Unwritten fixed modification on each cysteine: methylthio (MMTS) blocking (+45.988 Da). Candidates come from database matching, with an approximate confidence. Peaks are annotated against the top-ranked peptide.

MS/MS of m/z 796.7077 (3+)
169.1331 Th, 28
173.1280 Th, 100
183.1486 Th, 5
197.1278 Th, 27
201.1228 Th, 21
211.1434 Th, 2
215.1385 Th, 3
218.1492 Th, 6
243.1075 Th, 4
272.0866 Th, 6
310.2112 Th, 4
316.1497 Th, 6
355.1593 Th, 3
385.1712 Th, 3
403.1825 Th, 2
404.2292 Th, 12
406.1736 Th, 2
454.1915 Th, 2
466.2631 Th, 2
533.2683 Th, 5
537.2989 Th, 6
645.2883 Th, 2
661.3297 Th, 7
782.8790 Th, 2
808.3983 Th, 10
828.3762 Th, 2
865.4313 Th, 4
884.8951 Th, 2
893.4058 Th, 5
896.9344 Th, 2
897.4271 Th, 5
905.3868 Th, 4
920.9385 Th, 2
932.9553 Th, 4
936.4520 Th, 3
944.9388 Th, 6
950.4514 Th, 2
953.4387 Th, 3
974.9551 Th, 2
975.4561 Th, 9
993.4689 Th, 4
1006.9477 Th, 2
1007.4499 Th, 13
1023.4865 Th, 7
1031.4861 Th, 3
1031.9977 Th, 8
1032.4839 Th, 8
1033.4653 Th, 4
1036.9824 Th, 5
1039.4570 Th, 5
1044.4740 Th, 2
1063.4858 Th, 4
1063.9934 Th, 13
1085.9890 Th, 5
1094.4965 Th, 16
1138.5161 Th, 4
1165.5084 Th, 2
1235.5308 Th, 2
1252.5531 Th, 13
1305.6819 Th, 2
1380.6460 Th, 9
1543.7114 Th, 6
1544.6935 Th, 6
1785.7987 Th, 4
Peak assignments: 218.1492 (y2 +AK), 404.2292 (y3 +W), 533.2683 (y4 +E), 661.3297 (y5 +Q), 808.3983 (y6 +F), 936.4520 (y7 +Q), 1023.4865 (y8 +S), 1138.5161 (y9 +D), 1252.5531 (y10 +N), 1380.6460 (y11 +K), 1543.7114 (y12 +Y), 1785.7987 (y14 +NQ), 893.4058 (y14++), 993.4689 (y16++ +SI), 1036.9824 (y17++ +S), 1094.4965 (y18++ +D), 201.1228 (b2 +TV), 316.1497 (b3 +D), 403.1825 (b4 +S), 1085.9890 (b18++), 1235.5308 (y10-NH3), 884.8951 (y14-NH3++), 385.1712 (b4-H2O), 828.3762 (b8-NH3), 173.1280 (a2), 243.1075 (internal-NQ), 406.1736 (internal-NQY)
Candidate sequences: {"TVDSSINQYKNDSQFQEWAK": "very high"}
Mods: none
Elemental formula: C104H154N28O37
Intensity explained: 56%
Backbone bonds with an ion: 15 of 19
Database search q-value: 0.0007
Protein's organism: Saccharomyces cerevisiae
Termini: one end was not made by the enzyme
Order not fixed by the main ion series: T1-V2, S5-I6, N7-Q8, A19-K20

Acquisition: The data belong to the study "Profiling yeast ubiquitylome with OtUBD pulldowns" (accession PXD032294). The material is from Saccharomyces cerevisiae. Sample details: material: whole cell lysate, affinity pulldown eluate; medium: YPD; time: mid-exponential phase. Peptides were produced with trypsin as the protease. Mass spectrometer used: Q Exactive.